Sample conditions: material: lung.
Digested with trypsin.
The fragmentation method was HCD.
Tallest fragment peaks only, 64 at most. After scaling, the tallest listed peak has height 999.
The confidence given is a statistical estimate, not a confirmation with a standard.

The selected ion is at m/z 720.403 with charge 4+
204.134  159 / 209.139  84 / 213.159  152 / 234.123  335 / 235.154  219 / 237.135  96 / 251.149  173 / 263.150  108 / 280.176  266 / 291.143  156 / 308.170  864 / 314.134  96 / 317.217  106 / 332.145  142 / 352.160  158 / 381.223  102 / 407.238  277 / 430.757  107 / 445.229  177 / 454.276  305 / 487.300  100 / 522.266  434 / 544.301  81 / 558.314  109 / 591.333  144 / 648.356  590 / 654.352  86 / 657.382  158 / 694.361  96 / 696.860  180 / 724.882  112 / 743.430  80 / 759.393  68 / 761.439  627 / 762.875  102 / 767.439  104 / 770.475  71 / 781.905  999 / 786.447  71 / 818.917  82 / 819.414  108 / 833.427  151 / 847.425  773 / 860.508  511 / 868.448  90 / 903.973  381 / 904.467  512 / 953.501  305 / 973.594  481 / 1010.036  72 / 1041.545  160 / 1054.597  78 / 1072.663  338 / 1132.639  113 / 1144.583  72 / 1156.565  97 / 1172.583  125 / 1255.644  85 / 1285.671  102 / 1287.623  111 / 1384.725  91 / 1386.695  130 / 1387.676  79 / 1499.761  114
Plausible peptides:
1. [Carbamidomethyl]-LHVDPENFRLLGNMIVIVLGHHLGK (confidence 0.35)
2. LH[Carbamidomethyl]VDPENFRLLGNMIVIVLGHHLGK (confidence 0.35)
Observed mass: 2877.583 Da
Explained peaks (best match): 204.134 [y2]; 317.217 [y3]; 454.276 [y4]; 591.333 [y5]; 648.356 [y6]; 761.439 [y7]; 381.223 [y7++]; 860.508 [y8]; 430.757 [y8++]; 973.594 [y9]; 487.300 [y9++]; 1072.663 [y10]; 786.447 [y21+++]; 308.170 [b2]; 407.238 [b3]; 522.266 [b4]; 724.882 [b12++]; 781.905 [b13++]; 847.425 [b14++]; 903.973 [b15++]; 953.501 [b16++]; 1010.036 [b17++]; 280.176 [a2]; 209.139 [int(HV-CO)]; 213.159 [int(IV)]; 237.135 [int(HV)]; 251.149 [int(HL)]; 332.145 [int(GHH)]; 352.160 [int(HVD)]; 445.229 [int(LGHH)]; 904.467 [b15++ iso1]